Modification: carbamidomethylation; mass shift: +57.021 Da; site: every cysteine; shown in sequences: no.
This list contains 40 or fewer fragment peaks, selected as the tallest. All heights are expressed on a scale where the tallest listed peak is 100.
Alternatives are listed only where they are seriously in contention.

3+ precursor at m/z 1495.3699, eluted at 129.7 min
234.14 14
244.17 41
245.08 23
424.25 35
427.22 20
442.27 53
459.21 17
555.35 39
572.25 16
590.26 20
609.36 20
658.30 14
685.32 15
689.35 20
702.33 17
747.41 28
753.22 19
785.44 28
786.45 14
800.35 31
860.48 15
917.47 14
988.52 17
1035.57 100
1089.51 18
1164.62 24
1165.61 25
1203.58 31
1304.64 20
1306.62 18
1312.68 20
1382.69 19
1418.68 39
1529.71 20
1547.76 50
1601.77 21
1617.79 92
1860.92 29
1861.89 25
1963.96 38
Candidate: LVAGSGVYICNECIELCSEIVEEELAQNTSEAMTELPTPK
Certainty: probable
PTMs: only the fixed ones; Chemical formula: C189H307N47O70S4; Precursor error: +2.0 ppm; Cleavages seen: 10 of 39
Fragment ions:
* 244.17 = y(2)
* 424.25 = y(4)-H2O
* 442.27 = y(4)
* 555.35 = y(5)
* 747.41 = b(8)
* 785.44 = y(7)
* 860.48 = b(9)
* 1203.58 = y(11)
* 1304.64 = y(12)
* 1418.68 = y(13)
* 1529.71 = y(14)-NH3
* 1617.79 = y(15)

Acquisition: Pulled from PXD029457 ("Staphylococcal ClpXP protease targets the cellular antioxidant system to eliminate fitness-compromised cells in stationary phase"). In terms of species, the sample is from Staphylococcus aureus. Digested with trypsin. Analysis was carried out on Orbitrap Fusion Lumos.